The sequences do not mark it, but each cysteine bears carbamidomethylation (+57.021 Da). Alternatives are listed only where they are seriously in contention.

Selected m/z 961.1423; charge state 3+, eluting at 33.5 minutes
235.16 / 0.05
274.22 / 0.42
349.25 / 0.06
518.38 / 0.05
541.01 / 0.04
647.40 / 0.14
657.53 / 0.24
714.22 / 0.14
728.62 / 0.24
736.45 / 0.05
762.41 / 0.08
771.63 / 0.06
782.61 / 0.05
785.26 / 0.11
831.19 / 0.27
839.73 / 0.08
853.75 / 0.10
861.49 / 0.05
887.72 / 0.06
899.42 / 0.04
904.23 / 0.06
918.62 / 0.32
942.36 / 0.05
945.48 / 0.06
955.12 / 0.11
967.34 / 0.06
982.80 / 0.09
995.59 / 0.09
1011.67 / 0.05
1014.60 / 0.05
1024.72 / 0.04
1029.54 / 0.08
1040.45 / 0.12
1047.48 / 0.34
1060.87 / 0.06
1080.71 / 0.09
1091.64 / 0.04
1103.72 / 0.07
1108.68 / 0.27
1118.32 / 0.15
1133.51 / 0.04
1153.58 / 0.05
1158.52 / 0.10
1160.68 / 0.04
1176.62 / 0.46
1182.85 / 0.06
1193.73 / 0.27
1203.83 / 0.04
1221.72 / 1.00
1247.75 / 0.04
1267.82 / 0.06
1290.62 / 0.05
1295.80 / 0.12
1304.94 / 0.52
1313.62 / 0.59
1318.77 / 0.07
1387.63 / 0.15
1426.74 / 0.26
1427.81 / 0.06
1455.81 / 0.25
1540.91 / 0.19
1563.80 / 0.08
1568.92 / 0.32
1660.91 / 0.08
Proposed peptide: ANYVIDRYLLPHLHEEGVDEEDVR (prob. 98%)
PTMs: none | Calculated mass: 2880.4042 Da | Matched intensity: 83% | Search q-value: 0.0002 | Observed mass: 2880.405 Da
Peak assignments:
mz,ion
274.22,y2
518.38,y4
647.40,y5
762.41,y6
861.49,y7
1047.48,y9
1176.62,y10
1313.62,y11
657.53,y11^2
1426.74,y12
714.22,y12^2
1563.80,y13
782.61,y13^2
1660.91,y14
831.19,y14^2
887.72,y15^2
1103.72,y18^2
349.25,b3
995.59,b8
1108.68,b9
1221.72,b10
1318.77,b11
1455.81,b12
728.62,b12^2
1568.92,b13
785.26,b13^2
853.75,b14^2
982.80,b16^2
1060.87,b18^2
1118.32,b19^2
1182.85,b20^2
1304.94,b22^2
1029.54,y9-18
1158.52,y10-18
1091.64,b9-17
1203.83,b10-18
1295.80,b22-18^2
1080.71,a9
1193.73,a10
1540.91,a13
955.12,prec-18^3
1427.81,y12 isotope

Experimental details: Sample details: run type: fraction series; organism: Candidatus Nanohaloarchaeum antarcticus with Halorubrum lacusprofundi (enrichment co-culture); material: cells (whole cell protein extract); extract: SDS-PAGE gel slice, in-gel trypsin digest; fraction: gel slice 52-95 kDa. The proteins underwent trypsin digestion. For these measurements the instrument was Orbitrap Fusion Lumos. Fragments were measured at unit resolution, so match them within 0.5 m/z.